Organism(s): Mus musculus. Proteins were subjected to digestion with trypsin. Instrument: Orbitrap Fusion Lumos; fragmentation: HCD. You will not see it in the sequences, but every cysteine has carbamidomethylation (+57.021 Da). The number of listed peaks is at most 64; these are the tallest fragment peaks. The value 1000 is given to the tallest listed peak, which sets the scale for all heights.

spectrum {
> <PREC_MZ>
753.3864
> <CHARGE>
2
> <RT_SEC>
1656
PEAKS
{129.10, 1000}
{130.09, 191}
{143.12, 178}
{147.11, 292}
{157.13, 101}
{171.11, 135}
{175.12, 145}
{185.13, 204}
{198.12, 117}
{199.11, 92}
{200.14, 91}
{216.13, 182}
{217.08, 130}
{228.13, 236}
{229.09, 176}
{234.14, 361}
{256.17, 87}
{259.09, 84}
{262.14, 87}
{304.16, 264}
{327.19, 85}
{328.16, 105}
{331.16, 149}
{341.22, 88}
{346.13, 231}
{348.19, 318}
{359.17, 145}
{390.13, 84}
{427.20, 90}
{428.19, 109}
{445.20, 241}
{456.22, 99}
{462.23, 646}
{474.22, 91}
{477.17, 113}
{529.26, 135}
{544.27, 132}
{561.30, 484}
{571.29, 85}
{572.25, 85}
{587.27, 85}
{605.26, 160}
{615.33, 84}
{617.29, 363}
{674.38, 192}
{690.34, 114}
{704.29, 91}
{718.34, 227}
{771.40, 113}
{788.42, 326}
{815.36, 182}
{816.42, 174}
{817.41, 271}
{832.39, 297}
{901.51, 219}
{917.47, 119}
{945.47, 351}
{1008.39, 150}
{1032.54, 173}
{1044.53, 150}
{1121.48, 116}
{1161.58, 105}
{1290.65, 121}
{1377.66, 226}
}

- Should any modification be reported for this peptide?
  No.

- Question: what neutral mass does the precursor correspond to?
  1504.758 Da. Working: subtract the proton mass 1.00728 from the m/z, then multiply by 2.

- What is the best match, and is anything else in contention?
  KSEEMLNIVNNSK
P(correct): 0.99

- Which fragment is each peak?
  129.10 y1-H2O
462.23 y4
561.30 y5
234.14 y2
945.47 b8
788.42 y7
348.19 y3
832.39 b7
147.11 y1
445.20 y4-NH3
228.13 internal LN
346.13 internal SEE
718.34 b6
1377.66 y12
901.51 y8
674.38 y6
130.09 y1-NH3
815.36 b7-NH3
216.13 b2
229.09 internal NN
1032.54 y9
605.26 b5
1044.53 b9
331.16 y3-NH3
359.17 internal MLN
544.27 y5-NH3
217.08 internal SE
1290.65 y11
917.47 a8
198.12 b2-H2O
690.34 a6
477.17 internal SEEM
771.40 y7-NH3
328.16 internal VNN
1161.58 y10
456.22 b4-H2O
199.11 b2-NH3
474.22 b4
200.14 internal LN-CO
341.22 internal LNI
571.29 b10-NH3^2+
390.13 internal EEM
259.09 internal EE

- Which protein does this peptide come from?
  Cytochrome P450 1A2 (Cyp1a2, P00186), residues 211 to 223.